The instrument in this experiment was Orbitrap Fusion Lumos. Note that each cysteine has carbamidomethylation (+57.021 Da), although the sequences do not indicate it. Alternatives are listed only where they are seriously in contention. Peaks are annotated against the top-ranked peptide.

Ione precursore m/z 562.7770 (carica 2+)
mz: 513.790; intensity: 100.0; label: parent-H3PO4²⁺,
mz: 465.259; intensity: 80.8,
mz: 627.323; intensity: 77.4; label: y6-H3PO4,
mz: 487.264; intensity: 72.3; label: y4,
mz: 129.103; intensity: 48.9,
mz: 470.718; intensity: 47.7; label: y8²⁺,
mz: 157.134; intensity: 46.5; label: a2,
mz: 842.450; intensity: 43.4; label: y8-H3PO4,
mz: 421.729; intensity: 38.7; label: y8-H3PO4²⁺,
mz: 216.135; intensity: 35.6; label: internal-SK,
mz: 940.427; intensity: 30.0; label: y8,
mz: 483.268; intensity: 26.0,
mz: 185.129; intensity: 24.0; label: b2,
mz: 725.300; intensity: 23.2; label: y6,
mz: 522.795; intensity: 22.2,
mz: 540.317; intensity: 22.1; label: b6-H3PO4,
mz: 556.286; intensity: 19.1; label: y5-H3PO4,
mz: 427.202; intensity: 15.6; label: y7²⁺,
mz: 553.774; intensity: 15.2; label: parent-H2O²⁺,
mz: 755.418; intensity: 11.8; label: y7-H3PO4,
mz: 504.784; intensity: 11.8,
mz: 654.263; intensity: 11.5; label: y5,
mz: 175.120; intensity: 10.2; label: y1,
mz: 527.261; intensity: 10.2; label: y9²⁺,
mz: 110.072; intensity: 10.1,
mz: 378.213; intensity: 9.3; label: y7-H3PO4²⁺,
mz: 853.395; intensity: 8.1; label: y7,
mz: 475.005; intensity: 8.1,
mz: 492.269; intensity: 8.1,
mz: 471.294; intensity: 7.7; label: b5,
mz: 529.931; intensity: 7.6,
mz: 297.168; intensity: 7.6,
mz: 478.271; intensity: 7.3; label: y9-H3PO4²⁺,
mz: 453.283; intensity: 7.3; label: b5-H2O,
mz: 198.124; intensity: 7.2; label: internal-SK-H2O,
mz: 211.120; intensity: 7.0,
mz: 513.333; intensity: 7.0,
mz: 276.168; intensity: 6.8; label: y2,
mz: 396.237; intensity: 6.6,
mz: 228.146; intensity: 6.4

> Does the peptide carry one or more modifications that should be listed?
Reportable modification: yes; phosphorylation on S6.

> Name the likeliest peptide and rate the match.
ALSKAS(+79.97)PNTR 0.99

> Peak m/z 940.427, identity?
m/z 940.427, ion y8, the last 8 residues (SKASPNTR), charge 1+.

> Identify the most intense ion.
m/z 513.790 is due to parent-H3PO4²⁺, that is, the whole peptide after loss of phosphoric acid.